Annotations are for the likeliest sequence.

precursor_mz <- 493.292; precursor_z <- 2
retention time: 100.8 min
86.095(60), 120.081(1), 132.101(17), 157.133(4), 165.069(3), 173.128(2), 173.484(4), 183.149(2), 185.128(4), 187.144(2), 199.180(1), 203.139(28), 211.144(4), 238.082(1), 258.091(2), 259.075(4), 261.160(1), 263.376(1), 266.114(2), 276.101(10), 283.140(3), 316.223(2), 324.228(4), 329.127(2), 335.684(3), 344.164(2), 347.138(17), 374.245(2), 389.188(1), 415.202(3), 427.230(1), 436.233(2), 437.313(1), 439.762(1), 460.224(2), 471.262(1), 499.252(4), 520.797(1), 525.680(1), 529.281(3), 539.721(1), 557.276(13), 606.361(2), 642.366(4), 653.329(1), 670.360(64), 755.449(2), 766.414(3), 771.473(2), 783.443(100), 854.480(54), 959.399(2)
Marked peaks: y1+ at 132.10; y2+ at 203.14; y3+ at 316.22; b2+ at 276.10; b3+ at 347.14; b5+ at 557.28; b6+ at 670.36; b7+ at 783.44; b8+ at 854.48; y2-H2O+ at 185.13; b2-H2O+ at 258.09; b2-NH3+ at 259.08; b3-CH4SO+ at 283.14; b3-H2O+ at 329.13; b6-CH4SO+ at 606.36; b6-NH3+ at 653.33; b7-NH3+ at 766.41; a5+ at 529.28; a6+ at 642.37; a7+ at 755.45; internal-PL-CO at 183.15; internal-PL at 211.14; internal-PLL at 324.23; internal-PLLI at 437.31; immonium L/I at 86.10
Match: M(+15.99)QAPLLIAL, 0.99
Mods: oxidation on M1; Formula: C45H80N10O12S; Monoisotopic mass: 984.5678 Da; Explained intensity: 89%; Bonds covered: 6 of 8; Protein match: Ganglioside GM2 activator (GM2A, P17900); Protein's organism: Homo sapiens; Observed mass: 984.569 Da; Residues whose order the peaks leave open: M1-Q2, P4-L5

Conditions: The biological material was derived from Homo sapiens. The peptides were measured without protease digestion. Acquisition instrument: Orbitrap Fusion.